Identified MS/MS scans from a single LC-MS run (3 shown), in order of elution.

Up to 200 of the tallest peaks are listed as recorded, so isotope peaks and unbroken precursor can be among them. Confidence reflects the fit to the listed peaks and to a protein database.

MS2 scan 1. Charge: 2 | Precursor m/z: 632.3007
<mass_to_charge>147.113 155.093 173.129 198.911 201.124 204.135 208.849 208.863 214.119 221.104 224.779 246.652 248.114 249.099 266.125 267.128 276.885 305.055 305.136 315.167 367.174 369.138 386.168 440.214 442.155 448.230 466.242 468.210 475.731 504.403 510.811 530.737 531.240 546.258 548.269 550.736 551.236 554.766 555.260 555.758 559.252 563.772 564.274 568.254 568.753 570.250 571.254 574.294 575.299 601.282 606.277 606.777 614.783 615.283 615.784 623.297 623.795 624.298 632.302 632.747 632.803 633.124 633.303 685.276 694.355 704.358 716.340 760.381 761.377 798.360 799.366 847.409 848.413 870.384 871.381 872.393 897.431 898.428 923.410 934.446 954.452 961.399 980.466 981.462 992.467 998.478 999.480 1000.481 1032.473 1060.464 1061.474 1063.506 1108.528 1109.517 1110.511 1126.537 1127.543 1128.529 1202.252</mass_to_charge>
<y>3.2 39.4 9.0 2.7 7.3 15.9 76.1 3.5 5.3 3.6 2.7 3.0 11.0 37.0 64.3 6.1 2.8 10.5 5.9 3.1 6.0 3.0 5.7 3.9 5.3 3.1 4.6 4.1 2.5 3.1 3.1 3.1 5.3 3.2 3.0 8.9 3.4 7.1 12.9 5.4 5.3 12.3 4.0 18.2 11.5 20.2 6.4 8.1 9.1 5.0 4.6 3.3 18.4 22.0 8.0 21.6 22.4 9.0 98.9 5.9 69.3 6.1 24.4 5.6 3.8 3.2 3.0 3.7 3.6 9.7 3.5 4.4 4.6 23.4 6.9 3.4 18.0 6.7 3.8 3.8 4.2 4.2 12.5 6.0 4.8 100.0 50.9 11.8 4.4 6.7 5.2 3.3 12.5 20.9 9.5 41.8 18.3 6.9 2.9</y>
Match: HQTVLDNTEGK with a sodium ion in place of a proton (+21.982 Da); the site is not settled
Confidence: 90%
Explained peaks: y1 (147.113) | int(TV-CO) (173.129) | int(TV) (201.124) | y2 (204.135) | b2-H2O (248.114) | b2-NH3 (249.099) | b2 (266.125) | b2 isotope (267.128) | b3 (367.174) | y8-H2O^2 (440.214) | b4-H2O (448.230) | b4 (466.242) | b9^2 (530.737) | b10-NH3^2 (550.736) | b10-NH3^2 isotope (551.236) | y10-H2O^2 (554.766) | y10-NH3^2 (555.260) | y10-NH3^2 isotope (555.758) | b10^2 (559.252) | y10^2 (563.772) | y10^2 isotope (564.274) | y5 (570.250) | y5 isotope (571.254) | precursor-H2O^2 (623.297) | precursor-NH3^2 (623.795) | precursor-NH3^2 isotope (624.298) | precursor^2 (632.302) | precursor^2 isotope (632.803) | precursor^2 2nd isotope (633.303) | y6 (685.276) | b6 (694.355) | y7 (798.360) | y7 isotope (799.366) | y8 (897.431) | y8 isotope (898.428) | y9-H2O (980.466) | y9-H2O isotope (981.462) | y9 (998.478) | y9 isotope (999.480) | y9 2nd isotope (1000.481) | a9 (1032.473) | b9 (1060.464) | b9 isotope (1061.474) | y10-H2O (1108.528) | y10-NH3 (1109.517) | y10-NH3 isotope (1110.511) | y10 (1126.537) | y10 isotope (1127.543)

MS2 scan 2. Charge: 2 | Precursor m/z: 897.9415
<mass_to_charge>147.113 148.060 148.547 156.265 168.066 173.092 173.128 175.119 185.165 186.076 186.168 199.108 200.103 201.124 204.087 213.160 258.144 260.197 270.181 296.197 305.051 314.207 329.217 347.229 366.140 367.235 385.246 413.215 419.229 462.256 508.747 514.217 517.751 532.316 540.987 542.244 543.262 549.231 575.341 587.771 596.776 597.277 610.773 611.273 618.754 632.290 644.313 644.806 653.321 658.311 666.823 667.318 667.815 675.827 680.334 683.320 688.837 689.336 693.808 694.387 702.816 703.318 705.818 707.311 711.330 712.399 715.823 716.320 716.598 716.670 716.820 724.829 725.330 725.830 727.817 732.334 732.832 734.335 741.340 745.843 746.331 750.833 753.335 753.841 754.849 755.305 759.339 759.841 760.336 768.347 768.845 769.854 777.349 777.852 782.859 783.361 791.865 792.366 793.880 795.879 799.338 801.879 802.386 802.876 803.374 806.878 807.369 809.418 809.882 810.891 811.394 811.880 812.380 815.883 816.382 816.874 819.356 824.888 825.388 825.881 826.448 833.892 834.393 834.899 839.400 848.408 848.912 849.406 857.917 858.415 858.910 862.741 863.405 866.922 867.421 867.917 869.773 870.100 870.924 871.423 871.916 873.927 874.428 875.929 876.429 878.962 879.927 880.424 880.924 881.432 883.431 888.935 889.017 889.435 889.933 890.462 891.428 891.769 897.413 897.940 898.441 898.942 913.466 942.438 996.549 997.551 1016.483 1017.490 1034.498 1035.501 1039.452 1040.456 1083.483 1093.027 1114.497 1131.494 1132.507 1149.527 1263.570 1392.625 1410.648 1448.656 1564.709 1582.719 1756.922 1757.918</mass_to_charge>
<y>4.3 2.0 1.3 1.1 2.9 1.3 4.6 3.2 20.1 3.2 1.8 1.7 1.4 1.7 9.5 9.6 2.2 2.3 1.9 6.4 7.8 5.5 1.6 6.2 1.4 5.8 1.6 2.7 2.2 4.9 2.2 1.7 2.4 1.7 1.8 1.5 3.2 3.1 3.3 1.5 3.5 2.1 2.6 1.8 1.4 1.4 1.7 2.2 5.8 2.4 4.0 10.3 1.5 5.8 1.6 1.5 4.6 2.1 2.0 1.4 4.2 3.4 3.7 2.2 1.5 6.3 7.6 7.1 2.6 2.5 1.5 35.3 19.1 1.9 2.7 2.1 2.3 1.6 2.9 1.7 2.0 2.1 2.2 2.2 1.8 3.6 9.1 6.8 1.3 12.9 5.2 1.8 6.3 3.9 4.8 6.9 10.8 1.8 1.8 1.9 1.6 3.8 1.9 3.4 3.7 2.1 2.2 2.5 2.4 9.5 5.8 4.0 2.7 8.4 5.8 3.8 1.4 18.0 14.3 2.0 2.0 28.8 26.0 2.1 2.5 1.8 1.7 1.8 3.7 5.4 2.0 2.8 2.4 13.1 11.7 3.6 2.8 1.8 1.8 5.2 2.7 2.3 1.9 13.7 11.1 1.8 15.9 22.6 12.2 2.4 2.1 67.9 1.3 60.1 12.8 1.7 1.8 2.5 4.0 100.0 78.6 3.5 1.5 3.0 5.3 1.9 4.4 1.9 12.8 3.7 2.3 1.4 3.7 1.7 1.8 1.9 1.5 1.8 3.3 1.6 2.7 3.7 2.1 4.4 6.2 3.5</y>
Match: VITAFNDGLNHLDSLK and a calcium ion in place of two protons (+37.947 Da), position not fixed by the fragments
Confidence: 90%
Explained peaks: y1 (147.113) | int(TA) (173.092) | int(SL-CO) (173.128) | a2 (185.165) | a2 isotope (186.168) | int(SL) (201.124) | b2 (213.160) | y2 (260.197) | b3-H2O (296.197) | b3 (314.207) | y3-H2O (329.217) | y3 (347.229) | b4-H2O (367.235) | b4 (385.246) | y4 (462.256) | b5 (532.316) | y5 (575.341) | b11^2 (610.773) | b11^2 isotope (611.273) | y11^2 (632.290) | b12-H2O^2 (658.311) | b12^2 (667.318) | b12^2 isotope (667.815) | y6-H2O (694.387) | y12^2 (705.818) | y6 (712.399) | b13-H2O^2 (715.823) | b13-H2O^2 isotope (716.320) | b13-H2O^2 2nd isotope (716.820) | b13^2 (724.829) | b13^2 isotope (725.330) | b13^2 2nd isotope (725.830) | y13-H2O^2 (732.334) | y13-NH3^2 (732.832) | y13^2 (741.340) | b14-H2O^2 (759.339) | b14-H2O^2 isotope (759.841) | b14-H2O^2 2nd isotope (760.336) | b14^2 (768.347) | b14^2 isotope (768.845) | y14-H2O^2 (782.859) | y14-H2O^2 isotope (783.361) | y14^2 (791.865) | y14^2 isotope (792.366) | b7 (799.338) | y7-NH3 (809.418) | b15-H2O^2 (815.883) | b15-H2O^2 isotope (816.382) | b15^2 (824.888) | b15^2 isotope (825.388) | y7 (826.448) | y15-H2O^2 (839.400) | y15^2 (848.408) | y15^2 isotope (848.912) | precursor-H2O^2 (888.935) | precursor-H2O^2 isotope (889.435) | precursor-H2O^2 2nd isotope (889.933) | precursor^2 (897.940) | precursor^2 isotope (898.441) | precursor^2 2nd isotope (898.942) | y9 (996.549) | y9 isotope (997.551) | b10 (1083.483) | y10 (1149.527) | y11 (1263.570) | y12-H2O (1392.625) | y12 (1410.648) | b13 (1448.656) | y14-H2O (1564.709) | y14 (1582.719)

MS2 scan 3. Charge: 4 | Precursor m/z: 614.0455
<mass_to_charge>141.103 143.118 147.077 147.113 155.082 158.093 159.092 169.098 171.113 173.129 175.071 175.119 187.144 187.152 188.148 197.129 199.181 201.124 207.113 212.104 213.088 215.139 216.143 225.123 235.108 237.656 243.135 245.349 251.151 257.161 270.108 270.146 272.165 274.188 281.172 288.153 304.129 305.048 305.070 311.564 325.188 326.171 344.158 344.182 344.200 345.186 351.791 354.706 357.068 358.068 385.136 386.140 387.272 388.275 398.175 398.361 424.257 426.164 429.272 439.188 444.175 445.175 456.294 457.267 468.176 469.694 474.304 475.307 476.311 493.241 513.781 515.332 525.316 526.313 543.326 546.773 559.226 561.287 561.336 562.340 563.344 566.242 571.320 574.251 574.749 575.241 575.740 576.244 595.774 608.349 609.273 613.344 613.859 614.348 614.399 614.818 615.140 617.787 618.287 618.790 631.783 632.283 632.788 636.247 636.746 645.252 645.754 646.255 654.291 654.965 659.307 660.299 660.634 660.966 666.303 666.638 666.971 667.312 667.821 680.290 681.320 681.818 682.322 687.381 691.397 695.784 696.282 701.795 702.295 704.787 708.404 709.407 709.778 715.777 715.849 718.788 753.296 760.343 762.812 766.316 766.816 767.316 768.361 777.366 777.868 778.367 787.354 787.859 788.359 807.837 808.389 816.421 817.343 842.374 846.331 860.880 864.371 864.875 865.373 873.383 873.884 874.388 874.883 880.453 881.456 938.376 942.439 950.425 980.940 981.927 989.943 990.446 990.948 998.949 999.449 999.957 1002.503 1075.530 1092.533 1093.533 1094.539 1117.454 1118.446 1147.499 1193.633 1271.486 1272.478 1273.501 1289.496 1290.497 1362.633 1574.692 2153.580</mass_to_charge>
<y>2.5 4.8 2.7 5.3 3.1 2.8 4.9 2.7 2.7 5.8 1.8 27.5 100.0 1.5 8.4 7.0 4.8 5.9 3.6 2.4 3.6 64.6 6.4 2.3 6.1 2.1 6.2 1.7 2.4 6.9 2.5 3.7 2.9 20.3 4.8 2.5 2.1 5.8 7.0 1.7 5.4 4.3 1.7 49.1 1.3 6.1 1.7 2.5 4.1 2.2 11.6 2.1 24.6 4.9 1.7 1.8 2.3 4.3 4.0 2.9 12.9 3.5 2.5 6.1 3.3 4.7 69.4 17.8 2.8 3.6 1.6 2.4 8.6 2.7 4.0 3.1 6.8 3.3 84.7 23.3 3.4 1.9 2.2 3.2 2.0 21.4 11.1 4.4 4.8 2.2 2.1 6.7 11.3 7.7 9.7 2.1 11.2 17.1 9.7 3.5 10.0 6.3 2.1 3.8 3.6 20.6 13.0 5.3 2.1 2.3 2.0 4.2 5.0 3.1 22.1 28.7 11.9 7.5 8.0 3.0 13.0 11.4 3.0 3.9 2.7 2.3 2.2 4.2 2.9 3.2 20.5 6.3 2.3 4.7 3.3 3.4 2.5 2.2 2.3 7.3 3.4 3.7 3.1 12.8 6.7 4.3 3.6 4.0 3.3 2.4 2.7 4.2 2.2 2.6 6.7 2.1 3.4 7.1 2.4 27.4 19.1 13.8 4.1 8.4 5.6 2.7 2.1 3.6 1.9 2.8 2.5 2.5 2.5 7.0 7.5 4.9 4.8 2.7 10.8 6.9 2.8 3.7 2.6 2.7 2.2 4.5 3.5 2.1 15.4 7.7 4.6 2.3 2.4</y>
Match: TLEIPGSSDPNIVPDGDFSSLVR, carrying a calcium ion in place of two protons (+37.947 Da) at an undetermined site
Confidence: 90%
Protein: Complement C4-B (C4b, P01029)
Explained peaks: int(SS-CO) (147.077) | int(PG) (155.082) | y1-NH3 (158.093) | int(SL-CO) (173.129) | int(SS) (175.071) | y1 (175.119) | a2 (187.144) | a2 isotope (188.148) | b2-H2O (197.129) | int(SL) (201.124) | int(FS-CO) (207.113) | int(PN) (212.104) | int(PD) (213.088) | b2 (215.139) | b2 isotope (216.143) | int(LE-H2O) (225.123) | int(FS) (235.108) | y4^2 (237.656) | int(LE) (243.135) | y2-NH3 (257.161) | int(PDG) (270.108) | int(SSL-H2O) (270.146) | y5-H2O^2 (272.165) | y2 (274.188) | y5^2 (281.172) | int(SSL) (288.153) | int(PNI) (325.188) | b3-H2O (326.171) | b3 (344.182) | b3 isotope (345.186) | y6^2 (354.706) | int(PDGD) (385.136) | int(PDGD) isotope (386.140) | y3 (387.272) | y3 isotope (388.275) | int(PNIV) (424.257) | a4 (429.272) | y4-H2O (456.294) | b4 (457.267) | y4 (474.304) | y4 isotope (475.307) | y4 2nd isotope (476.311) | y5-H2O (543.326) | y10^2 (546.773) | y5 (561.336) | y5 isotope (562.340) | y5 2nd isotope (563.344) | y6 (708.404) | y6 isotope (709.407) | y8 (880.453) | y8 isotope (881.456) | b9 (938.376) | y18^2 (950.425) | y19-H2O^2 (989.943) | y19-H2O^2 isotope (990.446) | y19-H2O^2 2nd isotope (990.948) | y19^2 (998.949) | y19^2 isotope (999.449) | y19^2 2nd isotope (999.957) | y10 (1092.533) | y10 isotope (1093.533) | y10 2nd isotope (1094.539)

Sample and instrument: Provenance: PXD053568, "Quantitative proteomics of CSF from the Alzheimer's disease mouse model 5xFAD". In terms of species, the sample is from Mus musculus. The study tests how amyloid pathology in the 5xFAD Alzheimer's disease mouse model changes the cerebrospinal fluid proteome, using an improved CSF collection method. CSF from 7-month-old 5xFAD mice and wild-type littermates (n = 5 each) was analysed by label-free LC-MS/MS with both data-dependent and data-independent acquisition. Recorded for this sample: material: cerebrospinal fluid. The protease used was trypsin. Recorded with HCD fragmentation (instrument: Q Exactive HF).